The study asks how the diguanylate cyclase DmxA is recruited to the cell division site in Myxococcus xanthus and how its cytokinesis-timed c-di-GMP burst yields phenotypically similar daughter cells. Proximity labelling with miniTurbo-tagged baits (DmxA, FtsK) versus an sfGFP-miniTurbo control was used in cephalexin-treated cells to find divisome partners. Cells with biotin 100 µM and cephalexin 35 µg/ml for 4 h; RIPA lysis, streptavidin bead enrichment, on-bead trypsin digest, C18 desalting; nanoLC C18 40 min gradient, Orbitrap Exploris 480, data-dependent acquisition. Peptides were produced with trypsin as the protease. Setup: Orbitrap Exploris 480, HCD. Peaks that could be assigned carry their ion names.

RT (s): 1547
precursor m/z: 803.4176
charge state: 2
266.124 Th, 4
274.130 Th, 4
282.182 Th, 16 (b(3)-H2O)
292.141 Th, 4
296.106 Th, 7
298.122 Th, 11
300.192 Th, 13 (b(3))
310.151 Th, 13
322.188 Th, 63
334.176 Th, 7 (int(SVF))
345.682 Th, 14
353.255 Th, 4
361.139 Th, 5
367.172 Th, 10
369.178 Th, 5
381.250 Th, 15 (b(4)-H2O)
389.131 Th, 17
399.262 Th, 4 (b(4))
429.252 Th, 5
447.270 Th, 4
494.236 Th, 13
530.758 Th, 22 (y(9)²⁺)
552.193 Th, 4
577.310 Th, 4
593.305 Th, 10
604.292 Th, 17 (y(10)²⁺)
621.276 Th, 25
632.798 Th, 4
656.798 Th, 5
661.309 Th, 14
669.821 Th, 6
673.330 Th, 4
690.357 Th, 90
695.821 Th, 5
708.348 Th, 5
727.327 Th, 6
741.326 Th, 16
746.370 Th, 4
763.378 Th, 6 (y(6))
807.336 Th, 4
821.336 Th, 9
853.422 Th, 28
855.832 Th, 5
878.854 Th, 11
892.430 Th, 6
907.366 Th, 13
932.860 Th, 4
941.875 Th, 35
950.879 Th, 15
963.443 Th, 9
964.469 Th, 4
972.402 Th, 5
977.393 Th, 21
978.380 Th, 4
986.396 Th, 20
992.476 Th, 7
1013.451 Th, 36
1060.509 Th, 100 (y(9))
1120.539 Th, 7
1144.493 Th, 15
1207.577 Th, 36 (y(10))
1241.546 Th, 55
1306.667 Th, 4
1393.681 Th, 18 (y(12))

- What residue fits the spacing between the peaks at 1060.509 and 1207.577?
  Observed difference: 147.068. Matching residue: phenylalanine (F). Residue mass: 147.068.

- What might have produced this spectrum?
    LVSVFPAEEQTMVR: very strong
Likely also present: ATHGPLMFHQSGGC[+57.0215]C[+57.0215]DGSAPMC[+57.0215]YPVGDFR (4+, m/z 803.84): b(3) 310.151, y(2) 322.188, b(4) 367.172, y(4) 494.236, b(6) 577.310, y(5) 593.305, y(6) 690.357, b(7) 708.348, y(7) 853.422, b(9) 992.476, y(8) 1013.451, b(10) 1120.539, y(9) 1144.493, y(10) 1241.546